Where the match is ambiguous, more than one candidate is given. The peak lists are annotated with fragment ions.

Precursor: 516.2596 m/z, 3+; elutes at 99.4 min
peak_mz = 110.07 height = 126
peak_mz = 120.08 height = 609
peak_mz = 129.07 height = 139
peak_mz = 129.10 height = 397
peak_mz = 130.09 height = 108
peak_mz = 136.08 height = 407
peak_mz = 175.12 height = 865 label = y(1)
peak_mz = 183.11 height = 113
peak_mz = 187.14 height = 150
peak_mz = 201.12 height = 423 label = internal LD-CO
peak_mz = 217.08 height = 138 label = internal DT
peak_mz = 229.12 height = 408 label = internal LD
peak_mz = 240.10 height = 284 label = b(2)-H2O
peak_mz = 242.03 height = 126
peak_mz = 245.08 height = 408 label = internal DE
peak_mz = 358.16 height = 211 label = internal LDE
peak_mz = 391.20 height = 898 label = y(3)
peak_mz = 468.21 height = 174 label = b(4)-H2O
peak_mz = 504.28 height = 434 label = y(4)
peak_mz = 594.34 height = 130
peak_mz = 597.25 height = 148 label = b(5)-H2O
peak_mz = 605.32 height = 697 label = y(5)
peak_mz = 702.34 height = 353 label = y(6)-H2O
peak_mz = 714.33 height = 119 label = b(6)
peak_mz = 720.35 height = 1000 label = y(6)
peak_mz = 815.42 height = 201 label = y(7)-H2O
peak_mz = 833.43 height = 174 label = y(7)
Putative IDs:
* EQLDEVLDTLTDR: 99%
Mods: none | Molecular formula: C64H107N17O27 | Explained intensity: 75% | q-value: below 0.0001 | Taxon: Streptococcus mutans

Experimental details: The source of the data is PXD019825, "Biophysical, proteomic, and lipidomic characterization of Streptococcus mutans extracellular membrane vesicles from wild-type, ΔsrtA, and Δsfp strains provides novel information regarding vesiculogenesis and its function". In terms of species, the sample is from Streptococcus mutans serotype C. Sample details: material: cytoplasmic membrane; medium: Terleckyj defined medium; genotype: srtA deletion. Proteins were proteolysed with trypsin. Data acquired on Q Exactive HF.